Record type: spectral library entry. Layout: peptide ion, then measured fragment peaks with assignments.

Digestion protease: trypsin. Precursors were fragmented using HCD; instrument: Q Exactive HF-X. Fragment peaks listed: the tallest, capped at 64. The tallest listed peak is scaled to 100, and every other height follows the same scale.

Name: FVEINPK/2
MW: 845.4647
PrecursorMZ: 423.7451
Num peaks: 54
101.073 1
103.056 2
110.073 1
119.051 1
120.083 100 imm. F
120.090 2
129.104 8 y1-H2O
130.088 5 y1-NH3
136.077 24
147.115 11 y1
158.094 1
175.121 1
185.167 1
187.110 9
197.131 2
201.126 2 int VE-CO
204.137 1
215.105 1
215.142 2 int EI-CO
219.152 65 a2
225.126 2 int EI-H2O
226.158 5 y2-H2O
228.138 1 int IN
229.121 4 int VE
243.137 1 int EI
244.169 35 y2
247.147 10 b2
249.162 3
258.147 1
260.201 2
299.142 4
300.948 2
313.192 2
339.171 3 int EIN-H2O
341.185 6 y3-NH3
357.182 3 int EIN
358.213 12 y3
376.191 1 b3
393.722 2
405.218 2
416.665 1
456.252 1 int VEIN
471.298 11 y4
475.254 3
503.349 1
565.302 1
582.332 10 y5-H2O
600.343 48 y5
613.387 1
614.385 2
615.370 1
631.407 2
699.412 16 y6
786.437 2
Certainty: almost certain

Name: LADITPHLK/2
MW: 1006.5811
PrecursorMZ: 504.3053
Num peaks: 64
104.055 12
110.073 6 imm. H
120.083 10
124.114 7
129.104 36 y1-H2O
130.088 22 y1-NH3
136.078 6
147.115 64 y1
157.136 28 a2
169.136 98
172.118 4
175.121 3
185.131 18 b2
187.074 4
189.072 2
197.131 3
201.126 7
217.140 100
219.116 2
226.158 8
228.108 2
228.174 5
231.117 3
235.123 6
239.069 2
244.169 39
245.135 13
246.185 17
259.112 2
260.200 4 y2
277.096 4
288.206 4
300.159 16 b3
300.943 5
302.159 5
313.192 3
318.116 4
320.113 3
330.185 3
333.158 6
334.142 7
341.186 10
358.215 13
397.261 7 y3
405.181 6
409.748 2
412.229 3
429.252 8
474.206 4
486.274 2
494.315 22 y4
502.201 2
519.226 5
564.284 3
576.321 16
595.364 11 y5
650.266 3
677.369 3
705.367 5
708.448 8 y6
762.388 87
823.479 32 y7
893.430 36
894.421 17
Certainty: almost certain

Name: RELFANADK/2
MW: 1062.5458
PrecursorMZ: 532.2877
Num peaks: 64
101.109 1 imm. K
129.104 22 y1-H2O
130.088 11 y1-NH3
141.068 2
147.115 23 y1
158.094 2
169.063 6
186.090 86
198.126 1
199.110 2
201.126 9
216.137 17
226.121 2
228.138 2
234.148 100
244.132 2 y2-H2O
254.153 4
262.143 8 y2
271.180 11
273.123 1
297.160 1
299.175 36
300.937 2
309.179 2 b5++
315.170 4 y3-H2O
329.224 4
333.182 3 y3
341.187 6
343.165 3
347.233 42
351.169 3
358.214 3
368.197 8
369.182 9
386.208 28
399.238 2 b3
402.203 3
404.220 1
426.241 1
436.223 7
444.251 4
447.228 1 y4
454.237 2 y8++
461.278 9
472.247 4
487.300 1
496.296 1
497.278 4
514.305 13
515.289 10
523.276 2 p-H2O++
523.776 5 p-NH3++
546.310 5 b4
589.353 1 a5
617.347 6 b5
703.362 1
731.392 8 b6
774.431 6 a7
802.429 4 b7
845.477 1
871.440 1
900.440 2 b8-NH3
917.459 12 b8
935.469 2
Certainty: almost certain

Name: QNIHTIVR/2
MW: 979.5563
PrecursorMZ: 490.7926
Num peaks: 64
101.073 3 a1
102.057 3
110.073 6 imm. H
112.089 2 imm. R-NH3
129.104 7
136.077 12
147.115 3
167.083 4
173.131 8
175.121 13 y1
183.115 7
187.110 3
189.089 2
195.078 4
201.126 8
214.643 2
217.085 2
219.116 3
225.102 4 b2-H2O
226.085 2 b2-NH3
230.084 4
243.112 3 b2
247.112 2
259.077 2
272.175 3
288.207 2
304.191 3 y5-H2O++
311.110 3
313.196 5 y5++
331.224 2
338.187 2 b3-H2O
377.227 2
387.277 2 y3
390.217 4
390.718 8
428.280 2
436.732 2
437.237 2
437.742 2
445.248 4
448.233 4
450.251 3
458.759 100
473.275 6
476.228 2 b4-NH3
481.788 16 p-H2O++
482.283 18 p-NH3++
488.327 8 y4
503.751 2
504.250 3
512.261 3
512.767 3
534.272 2
540.294 2
577.283 2 b5-NH3
620.300 2
620.801 6
625.387 9 y5
653.382 6
670.415 2
705.342 6
736.419 2
738.474 4 y6
760.410 2
Certainty: almost certain